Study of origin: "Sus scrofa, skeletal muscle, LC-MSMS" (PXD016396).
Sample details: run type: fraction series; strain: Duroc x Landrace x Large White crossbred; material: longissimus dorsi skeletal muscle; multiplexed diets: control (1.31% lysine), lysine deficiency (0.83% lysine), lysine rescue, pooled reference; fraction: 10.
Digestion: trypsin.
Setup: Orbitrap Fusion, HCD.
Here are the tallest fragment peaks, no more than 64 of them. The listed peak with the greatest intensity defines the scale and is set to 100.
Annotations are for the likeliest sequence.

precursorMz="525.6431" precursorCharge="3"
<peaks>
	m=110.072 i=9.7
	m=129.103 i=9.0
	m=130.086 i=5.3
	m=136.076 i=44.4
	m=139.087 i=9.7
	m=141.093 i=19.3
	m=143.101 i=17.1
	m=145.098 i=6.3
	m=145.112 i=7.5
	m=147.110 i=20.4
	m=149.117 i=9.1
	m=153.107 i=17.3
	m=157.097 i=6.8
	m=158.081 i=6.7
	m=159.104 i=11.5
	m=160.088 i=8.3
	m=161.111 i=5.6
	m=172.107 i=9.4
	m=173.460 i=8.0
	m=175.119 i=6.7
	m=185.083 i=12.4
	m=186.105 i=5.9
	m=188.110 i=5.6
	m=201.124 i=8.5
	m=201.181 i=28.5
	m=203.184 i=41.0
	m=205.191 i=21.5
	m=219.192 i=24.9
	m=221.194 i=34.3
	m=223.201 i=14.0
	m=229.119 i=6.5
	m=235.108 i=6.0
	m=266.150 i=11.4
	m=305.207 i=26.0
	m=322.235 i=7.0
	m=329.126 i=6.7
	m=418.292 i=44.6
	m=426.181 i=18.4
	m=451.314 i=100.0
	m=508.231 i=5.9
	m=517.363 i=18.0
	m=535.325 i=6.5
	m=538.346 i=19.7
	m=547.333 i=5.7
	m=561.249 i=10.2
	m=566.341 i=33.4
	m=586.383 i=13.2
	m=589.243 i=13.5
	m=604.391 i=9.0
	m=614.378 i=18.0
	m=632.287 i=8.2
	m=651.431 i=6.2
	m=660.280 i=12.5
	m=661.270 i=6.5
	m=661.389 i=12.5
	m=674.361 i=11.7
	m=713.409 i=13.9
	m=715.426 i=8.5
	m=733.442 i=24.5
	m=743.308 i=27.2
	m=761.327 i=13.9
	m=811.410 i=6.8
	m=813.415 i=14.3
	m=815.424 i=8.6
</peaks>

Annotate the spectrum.
451.314: y1
418.292: b1
136.076: imm. Y
733.442: b4
614.378: y2
517.363: b2
586.383: b3-18
604.391: b3
715.426: b4-18

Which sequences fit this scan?
(itraq8)-LVSEVEYK(itraq8), probability 99%

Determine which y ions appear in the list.
y1 and y2.

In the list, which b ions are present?
b1, b2, b3 and b4.